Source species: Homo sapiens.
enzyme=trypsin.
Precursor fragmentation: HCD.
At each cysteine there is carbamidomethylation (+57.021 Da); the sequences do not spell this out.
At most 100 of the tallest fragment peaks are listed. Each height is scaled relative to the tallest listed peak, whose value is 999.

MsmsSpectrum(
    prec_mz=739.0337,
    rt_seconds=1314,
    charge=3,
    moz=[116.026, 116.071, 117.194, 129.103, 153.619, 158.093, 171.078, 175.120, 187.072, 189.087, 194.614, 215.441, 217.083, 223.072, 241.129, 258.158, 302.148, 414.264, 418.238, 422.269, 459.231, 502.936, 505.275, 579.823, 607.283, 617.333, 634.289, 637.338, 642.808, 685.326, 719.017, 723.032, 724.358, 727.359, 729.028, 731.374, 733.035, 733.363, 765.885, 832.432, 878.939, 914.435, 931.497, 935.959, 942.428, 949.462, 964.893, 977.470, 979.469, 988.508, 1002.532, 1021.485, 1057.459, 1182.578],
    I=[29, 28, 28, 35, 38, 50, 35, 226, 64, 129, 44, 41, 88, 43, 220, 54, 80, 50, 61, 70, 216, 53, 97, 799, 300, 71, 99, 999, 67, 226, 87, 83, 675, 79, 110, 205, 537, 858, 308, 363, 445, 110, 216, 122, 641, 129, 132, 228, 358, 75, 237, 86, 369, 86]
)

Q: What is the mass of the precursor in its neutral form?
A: That works out to 2214.079 Da: (m/z − 1.00728) × 3.

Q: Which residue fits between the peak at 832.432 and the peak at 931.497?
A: That is a gap of 99.065, so it matches valine (V) (residue mass 99.068).

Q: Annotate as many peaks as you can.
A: 175.120 is y1 +R, 418.238 is y4 +VGS, 505.275 is y5 +S, 832.432 is y9, 931.497 is y10 +V, 1002.532 is y11 +A, 579.823 is y12++ +R, 637.338 is y13++ +D, 765.885 is y16++ +GAE, 878.939 is y18++ +PE, 935.959 is y19++ +N, 979.469 is y20++ +S, 258.158 is b2 +TR, 459.231 is b4 +SN, 685.326 is b6 +PE, 942.428 is b9 +GAE, 1057.459 is b10 +D, 607.283 is b11++ +R, 642.808 is b12++ +A, 977.470 is b20++, 158.093 is y1-NH3, 302.148 is y3-NH3, 241.129 is b2-NH3, 634.289 is b12-NH3++, 914.435 is a9, 733.035 is p-H2O+++, 733.363 is p-NH3+++, 187.072 is internal-EG

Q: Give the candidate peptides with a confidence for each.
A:
#1 TRSNPEGAEDRAVGAQASVGSR (confident)

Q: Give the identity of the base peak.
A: m/z: 637.338 | Ion: y13++ | Description: the last 13 residues (DRAVGAQASVGSR), charge 2+

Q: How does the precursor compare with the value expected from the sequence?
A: theoretical_mz=739.0319; error=+2.5 ppm.

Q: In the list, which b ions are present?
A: b2, b4, b6, b9, b10, b11, b12 and b20.